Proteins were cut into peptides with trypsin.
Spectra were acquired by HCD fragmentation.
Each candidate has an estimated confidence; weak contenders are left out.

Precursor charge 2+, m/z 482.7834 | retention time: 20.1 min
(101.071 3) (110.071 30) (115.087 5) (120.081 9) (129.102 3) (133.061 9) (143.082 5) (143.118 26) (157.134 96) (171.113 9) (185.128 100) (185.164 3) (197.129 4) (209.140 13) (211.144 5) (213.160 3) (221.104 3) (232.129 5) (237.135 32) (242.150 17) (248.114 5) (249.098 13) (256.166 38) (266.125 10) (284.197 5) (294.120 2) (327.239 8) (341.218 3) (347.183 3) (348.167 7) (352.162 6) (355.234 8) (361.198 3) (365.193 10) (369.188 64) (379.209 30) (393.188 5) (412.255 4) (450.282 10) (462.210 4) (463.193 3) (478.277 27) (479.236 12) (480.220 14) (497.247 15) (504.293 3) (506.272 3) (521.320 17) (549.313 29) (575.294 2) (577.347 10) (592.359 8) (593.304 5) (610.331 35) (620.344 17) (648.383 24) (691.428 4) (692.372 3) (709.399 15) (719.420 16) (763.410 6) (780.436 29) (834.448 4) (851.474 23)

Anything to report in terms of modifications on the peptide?
No reportable modification.

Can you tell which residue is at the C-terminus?
N, asparagine.

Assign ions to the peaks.
133.061 is y1+ +N | 232.129 is y2+ +V | 369.188 is y3+ +H | 497.247 is y4+ +Q | 610.331 is y5+ +L | 709.399 is y6+ +V | 780.436 is y7+ +A | 851.474 is y8+ +A | 185.128 is b2+ +IA | 256.166 is b3+ +A | 355.234 is b4+ +V | 352.162 is y3-NH3+ | 479.236 is y4-H2O+ | 480.220 is y4-NH3+ | 593.304 is y5-NH3+ | 692.372 is y6-NH3+ | 763.410 is y7-NH3+ | 834.448 is y8-NH3+ | 157.134 is a2+ | 327.239 is a4+ | 115.087 is internal AA-CO | 143.082 is internal AA | 143.118 is internal AV-CO | 171.113 is internal AV | 185.164 is internal VL-CO | 209.140 is internal HV-CO | 213.160 is internal VL | 237.135 is internal HV | 242.150 is internal LQ | 266.125 is internal QH | 284.197 is internal AVL | 341.218 is internal VLQ | 365.193 is internal QHV | 379.209 is internal LQH | 412.255 is internal AVLQ | 478.277 is internal VLQH | 101.071 is Q immonium | 110.071 is H immonium

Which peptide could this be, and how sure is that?
IAAVLQHVN
P(correct): 0.99

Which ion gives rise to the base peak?
You are looking at b2+ at m/z 185.128, which corresponds to the first 2 residues (IA), charge 1+.